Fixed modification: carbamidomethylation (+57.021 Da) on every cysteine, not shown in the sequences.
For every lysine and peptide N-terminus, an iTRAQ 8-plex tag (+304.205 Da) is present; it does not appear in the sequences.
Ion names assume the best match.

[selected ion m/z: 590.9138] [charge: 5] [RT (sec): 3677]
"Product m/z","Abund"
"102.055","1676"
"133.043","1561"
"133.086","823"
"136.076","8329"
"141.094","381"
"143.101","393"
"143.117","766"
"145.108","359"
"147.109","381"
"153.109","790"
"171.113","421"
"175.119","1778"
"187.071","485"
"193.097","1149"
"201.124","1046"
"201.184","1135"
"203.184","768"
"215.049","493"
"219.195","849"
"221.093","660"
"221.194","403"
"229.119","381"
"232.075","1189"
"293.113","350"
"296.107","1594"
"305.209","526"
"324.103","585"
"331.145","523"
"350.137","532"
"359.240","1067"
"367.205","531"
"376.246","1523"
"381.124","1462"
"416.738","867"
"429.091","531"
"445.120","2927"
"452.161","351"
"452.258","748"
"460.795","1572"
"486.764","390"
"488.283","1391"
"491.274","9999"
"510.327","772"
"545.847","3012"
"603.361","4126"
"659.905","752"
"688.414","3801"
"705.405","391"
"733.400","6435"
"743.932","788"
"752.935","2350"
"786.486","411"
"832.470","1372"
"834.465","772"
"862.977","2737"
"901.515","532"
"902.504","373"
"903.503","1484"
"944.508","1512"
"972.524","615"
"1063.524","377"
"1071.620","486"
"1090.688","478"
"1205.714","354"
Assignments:
mz,ion
175.12,y(1)
359.24,y(3)
488.28,y(4)
460.80,y(5)²⁺
510.33,y(6)²⁺
1090.69,y(7)
545.85,y(7)²⁺
1205.71,y(8)
603.36,y(8)²⁺
659.91,y(9)²⁺
688.41,y(10)²⁺
752.94,y(11)²⁺
834.47,y(12)²⁺
862.98,y(13)²⁺
944.51,y(14)²⁺
376.25,b(1)
491.27,b(2)
733.40,b(4)
832.47,b(5)
903.50,b(6)
743.93,y(11)-H2O²⁺
705.41,a(4)
143.12,int VA-CO
171.11,int VA
187.07,int EG
193.10,int YG-CO
201.12,int DI-CO
221.09,int YG
229.12,int DI
232.08,int AC
293.11,int YE
296.11,int CY-CO
324.10,int CY
331.15,int VAC
350.14,int GYE
381.12,int CYG
452.16,int ACYG
102.06,immonium E
133.04,immonium C(cam)
136.08,immonium Y
305.21,intact tag
First choice: ADIEVACYGYEGIDAVKEALR
Posterior probability: 99%
PTMs: only the fixed ones; Formula: C116[13C]14H208N32[15N]2O41S; Theoretical neutral mass: 2949.5367 Da; Mass error: -1.4 ppm; Cleavages seen: 18 of 20

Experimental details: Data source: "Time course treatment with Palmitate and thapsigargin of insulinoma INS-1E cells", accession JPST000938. The sample was taken from Rattus rattus. Conditions of this sample: material: INS-1E insulinoma cells; strain: INS-1E. enzyme=trypsin. Instrument: LTQ Orbitrap Velos; fragmentation: HCD.